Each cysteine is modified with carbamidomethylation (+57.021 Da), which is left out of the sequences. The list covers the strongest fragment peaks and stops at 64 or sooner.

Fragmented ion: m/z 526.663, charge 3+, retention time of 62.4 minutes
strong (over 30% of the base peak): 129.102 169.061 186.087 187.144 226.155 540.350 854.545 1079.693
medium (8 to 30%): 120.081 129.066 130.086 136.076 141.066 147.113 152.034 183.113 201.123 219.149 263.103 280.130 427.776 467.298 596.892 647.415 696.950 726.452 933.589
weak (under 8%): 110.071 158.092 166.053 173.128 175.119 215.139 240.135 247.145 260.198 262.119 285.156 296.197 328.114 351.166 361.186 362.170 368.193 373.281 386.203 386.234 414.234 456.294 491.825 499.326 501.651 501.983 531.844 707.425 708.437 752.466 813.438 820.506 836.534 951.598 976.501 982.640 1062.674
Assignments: y1 147.113; y2 260.198; y3 373.281; y3^2 187.144; y7 854.545; y7^2 427.776; y8 982.640; y8^2 491.825; y9 1079.693; y9^2 540.350; y10^2 596.892; y11^2 647.415; y12^2 696.950; b2 186.087; b3 285.156; b4 386.203; y1-H2O 129.102; y1-NH3 130.086; y7-H2O 836.534; y9-NH3 1062.674; y13-NH3^2 752.466; b2-NH3 169.061; b4-H2O 368.193; b13-H2O^2 707.425; a2 158.092; VT-CO internal 173.128; VT-H2O internal 183.113; VT internal 201.123; TI internal 215.139; PK internal 226.155; PIRDLL internal 708.437
Suggested sequence: GQVTIPKPIRDLLK
Estimated confidence: 0.99
Modified residues: none
Elemental formula: C72H128N20O19
Calculated mass: 1576.9665 Da
Matched intensity: 76%
Cleavages seen: 9 of 13
Taxon: Dehalobacter restrictus
Residues whose order the peaks leave open: G1-Q2, P8-D11

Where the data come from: Sample source (organism): Dehalobacter restrictus. Peptides were generated by digestion with trypsin. Acquisition details: instrument Orbitrap Exploris 480, fragmentation HCD.